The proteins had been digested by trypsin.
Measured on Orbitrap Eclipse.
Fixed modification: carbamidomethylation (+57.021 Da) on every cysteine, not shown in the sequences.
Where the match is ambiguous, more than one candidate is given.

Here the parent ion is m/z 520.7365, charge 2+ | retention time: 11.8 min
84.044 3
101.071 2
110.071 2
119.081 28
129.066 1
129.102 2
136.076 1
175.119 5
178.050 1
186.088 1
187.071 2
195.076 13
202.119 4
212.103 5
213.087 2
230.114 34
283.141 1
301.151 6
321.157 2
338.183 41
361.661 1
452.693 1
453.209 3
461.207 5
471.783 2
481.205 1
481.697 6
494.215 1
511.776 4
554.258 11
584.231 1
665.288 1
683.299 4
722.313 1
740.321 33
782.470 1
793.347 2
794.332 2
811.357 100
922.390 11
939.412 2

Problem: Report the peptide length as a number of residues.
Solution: Peptide length = 9 residues.

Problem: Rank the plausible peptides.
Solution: TQAGETDYR, 99%

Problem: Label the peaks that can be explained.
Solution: 811.357 is y7; 338.183 is y2; 230.114 is b2; 740.321 is y6; 554.258 is y4; 922.390 is y8-NH3; 301.151 is b3; 175.119 is y1; 212.103 is b2-H2O; 461.207 is y8-H2O²⁺; 683.299 is y5; 202.119 is a2; 453.209 is y3; 84.044 is imm. E-H2O; 187.071 is int GE; 793.347 is y7-H2O; 321.157 is y2-NH3; 213.087 is b2-NH3; 939.412 is y8; 101.071 is imm. Q; 794.332 is y7-NH3; 361.661 is y6-H2O²⁺; 283.141 is b3-H2O; 665.288 is y5-H2O; 136.076 is imm. Y; 129.066 is int AG; 722.313 is y6-H2O

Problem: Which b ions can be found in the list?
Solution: b2 and b3.

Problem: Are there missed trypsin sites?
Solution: No missed cleavages.

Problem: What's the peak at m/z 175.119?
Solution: The peak at m/z 175.119 belongs to y1, i.e. the last residue (R), charge 1+.

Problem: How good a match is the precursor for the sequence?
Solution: The calculated m/z equals 520.7358; accordingly, the error equals +1.3 ppm.